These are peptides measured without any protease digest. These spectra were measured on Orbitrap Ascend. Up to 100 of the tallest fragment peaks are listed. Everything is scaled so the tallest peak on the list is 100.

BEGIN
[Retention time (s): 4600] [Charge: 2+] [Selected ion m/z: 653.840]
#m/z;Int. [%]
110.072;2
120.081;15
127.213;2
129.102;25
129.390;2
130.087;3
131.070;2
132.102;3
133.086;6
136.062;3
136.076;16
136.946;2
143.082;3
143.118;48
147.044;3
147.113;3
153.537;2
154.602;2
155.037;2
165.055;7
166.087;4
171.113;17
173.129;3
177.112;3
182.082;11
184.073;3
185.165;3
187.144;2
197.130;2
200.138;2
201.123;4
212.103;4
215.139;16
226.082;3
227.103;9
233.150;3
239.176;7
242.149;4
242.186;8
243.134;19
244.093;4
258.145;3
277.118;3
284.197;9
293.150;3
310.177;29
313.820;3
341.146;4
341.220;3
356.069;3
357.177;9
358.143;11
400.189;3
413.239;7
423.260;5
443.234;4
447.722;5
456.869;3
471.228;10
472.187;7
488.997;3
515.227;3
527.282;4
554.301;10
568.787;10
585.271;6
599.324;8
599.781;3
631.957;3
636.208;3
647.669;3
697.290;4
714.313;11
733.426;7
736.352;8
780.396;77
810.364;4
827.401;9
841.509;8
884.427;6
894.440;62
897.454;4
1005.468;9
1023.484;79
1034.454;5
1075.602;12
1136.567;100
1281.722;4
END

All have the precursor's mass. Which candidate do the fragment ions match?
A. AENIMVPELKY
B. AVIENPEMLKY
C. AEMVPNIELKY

B. The counts of b and y ions that match are 4 for A, 15 for B and 4 for C.

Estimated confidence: 99%
Fragment annotation:
imm. Y: 136.076
a2: 143.118
b2: 171.113
y1: 182.082
int NP: 212.103
int IE-28: 215.139
int EN-18: 226.082
int PE: 227.103
int LK: 242.186
int IE: 243.134
int EN: 244.093
b3: 284.197
y2-17: 293.150
y2: 310.177
int ENP: 341.146
int IEN: 357.177
int PEM: 358.143
b4: 413.239
y3: 423.260
y7^2: 447.722
int PEML: 471.228
int NPEM: 472.187
b5: 527.282
y4: 554.301
y9^2: 568.787
int PEMLK: 599.324
b7-17: 736.352
y6: 780.396
b8: 884.427
y7: 894.440
y8-18: 1005.468
y8: 1023.484
y9: 1136.567